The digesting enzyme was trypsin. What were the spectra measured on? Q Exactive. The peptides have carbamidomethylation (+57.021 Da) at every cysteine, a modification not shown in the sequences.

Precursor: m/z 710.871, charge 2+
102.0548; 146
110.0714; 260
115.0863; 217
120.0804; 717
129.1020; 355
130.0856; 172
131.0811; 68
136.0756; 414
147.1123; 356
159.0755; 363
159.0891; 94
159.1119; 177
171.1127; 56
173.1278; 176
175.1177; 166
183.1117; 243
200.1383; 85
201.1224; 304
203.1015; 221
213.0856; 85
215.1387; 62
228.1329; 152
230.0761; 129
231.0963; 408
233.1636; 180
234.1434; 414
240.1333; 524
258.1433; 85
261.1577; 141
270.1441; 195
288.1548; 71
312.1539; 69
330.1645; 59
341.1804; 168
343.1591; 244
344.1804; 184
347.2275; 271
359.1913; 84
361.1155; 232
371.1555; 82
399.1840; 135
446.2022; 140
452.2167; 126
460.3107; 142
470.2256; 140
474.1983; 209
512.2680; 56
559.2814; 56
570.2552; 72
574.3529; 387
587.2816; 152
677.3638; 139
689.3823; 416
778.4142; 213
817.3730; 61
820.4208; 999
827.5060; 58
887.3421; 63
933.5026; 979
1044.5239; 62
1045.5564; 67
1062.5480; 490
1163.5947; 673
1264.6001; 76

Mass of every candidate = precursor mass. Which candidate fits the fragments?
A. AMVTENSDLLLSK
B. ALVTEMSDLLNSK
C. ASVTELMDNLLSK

The answer is C, ASVTELMDNLLSK.

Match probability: 99%
Ions assigned:
m/z 102.05: imm. E
m/z 129.10: y1-H2O
m/z 130.09: y1-NH3
m/z 131.08: a2
m/z 147.11: y1
m/z 159.08: b2
m/z 173.13: internal VT-CO
m/z 183.11: internal VT-H2O
m/z 200.14: internal NL-CO
m/z 201.12: internal VT
m/z 203.10: internal TE-CO
m/z 213.09: internal TE-H2O
m/z 228.13: internal NL
m/z 230.08: internal DN
m/z 231.10: internal TE
m/z 234.14: y2
m/z 240.13: b3-H2O
m/z 258.14: b3
m/z 270.14: internal SVT-H2O
m/z 288.15: internal SVT
m/z 312.15: internal VTE-H2O
m/z 330.16: internal VTE
m/z 341.18: b4-H2O
m/z 343.16: internal DNL
m/z 344.18: internal TEL
m/z 347.23: y3
m/z 359.19: b4
m/z 361.12: internal MDN
m/z 460.31: y4
m/z 470.23: b5-H2O
m/z 474.20: internal LMDN
m/z 574.35: y5
m/z 689.38: y6
m/z 820.42: y7
m/z 933.50: y8
m/z 1062.55: y9
m/z 1163.59: y10